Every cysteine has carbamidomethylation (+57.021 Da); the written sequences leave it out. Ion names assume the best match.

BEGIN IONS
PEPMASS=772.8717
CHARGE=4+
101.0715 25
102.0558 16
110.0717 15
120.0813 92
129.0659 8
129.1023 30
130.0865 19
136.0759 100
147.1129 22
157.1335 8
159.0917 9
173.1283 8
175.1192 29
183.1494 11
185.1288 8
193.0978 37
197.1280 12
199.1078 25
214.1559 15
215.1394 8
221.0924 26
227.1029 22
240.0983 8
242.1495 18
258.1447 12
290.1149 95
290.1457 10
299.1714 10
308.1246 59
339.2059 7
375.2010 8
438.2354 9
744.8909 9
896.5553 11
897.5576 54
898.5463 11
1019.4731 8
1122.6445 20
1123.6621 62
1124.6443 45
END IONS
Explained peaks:
m/z 147.1129: y(1) +K
m/z 438.2354: y(3) +YQ
m/z 1019.4731: y(8)
m/z 744.8909: y(13)^2
m/z 185.1288: b(2) +AL
m/z 129.1023: y(1)-H2O
m/z 130.0865: y(1)-NH3
m/z 258.1447: y(2)-NH3
m/z 157.1335: a(2)
m/z 101.0715: immonium Q
m/z 102.0558: immonium E
m/z 110.0717: immonium H
m/z 120.0813: immonium F
m/z 136.0759: immonium Y
Potential peptides:
1) ALM[Oxidation]LECEGFEQYISGVILHDETVYQK [possible, 60%]

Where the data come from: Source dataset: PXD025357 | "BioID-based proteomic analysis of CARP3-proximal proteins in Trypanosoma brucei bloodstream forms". Origin (species): Trypanosoma brucei. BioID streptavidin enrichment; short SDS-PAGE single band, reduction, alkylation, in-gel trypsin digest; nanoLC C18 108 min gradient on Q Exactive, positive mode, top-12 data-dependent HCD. The sample: material: cells; time: bloodstream form. Proteolytic enzyme: trypsin. Instrument of acquisition: Q Exactive. The software merged each recognised isotope cluster into one peak at charge 1.